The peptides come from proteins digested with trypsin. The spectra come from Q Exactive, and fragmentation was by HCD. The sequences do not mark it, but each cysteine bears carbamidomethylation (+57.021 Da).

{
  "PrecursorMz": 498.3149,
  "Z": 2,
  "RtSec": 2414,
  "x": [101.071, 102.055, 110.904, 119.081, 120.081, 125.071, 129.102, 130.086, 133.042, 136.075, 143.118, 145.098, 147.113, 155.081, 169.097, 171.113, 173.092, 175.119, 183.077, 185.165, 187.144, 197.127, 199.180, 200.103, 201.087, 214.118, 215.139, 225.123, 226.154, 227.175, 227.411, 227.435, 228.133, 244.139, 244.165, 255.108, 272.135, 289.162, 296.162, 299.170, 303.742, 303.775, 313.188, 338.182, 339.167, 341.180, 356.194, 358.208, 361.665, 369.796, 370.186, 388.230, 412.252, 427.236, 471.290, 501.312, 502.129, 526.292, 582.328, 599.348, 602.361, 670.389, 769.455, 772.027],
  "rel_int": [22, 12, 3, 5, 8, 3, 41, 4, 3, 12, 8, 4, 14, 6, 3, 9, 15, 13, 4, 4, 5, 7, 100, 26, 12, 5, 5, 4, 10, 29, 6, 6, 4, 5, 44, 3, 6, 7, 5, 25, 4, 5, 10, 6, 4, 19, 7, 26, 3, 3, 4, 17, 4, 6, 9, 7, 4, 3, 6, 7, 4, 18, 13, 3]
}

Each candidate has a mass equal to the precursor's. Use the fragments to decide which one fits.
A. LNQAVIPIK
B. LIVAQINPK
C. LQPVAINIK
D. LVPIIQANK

It is B, LIVAQINPK.

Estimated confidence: 99%
Fragment assignments: 199.180 a2, 244.165 y2, 129.102 y1-H2O, 227.175 b2, 358.208 y3, 200.103 int. AQ, 299.170 int. VAQ, 101.071 imm(Q), 341.180 y3-NH3, 670.389 y6, 147.113 y1, 769.455 y7, 226.154 y2-H2O, 313.188 int. AQI, 171.113 int. VA, 471.290 y4, 143.118 int. VA-CO, 599.348 y5, 356.194 int. QIN, 582.328 y5-NH3, 130.086 y1-NH3, 228.133 int. IN, 412.252 int. IVAQ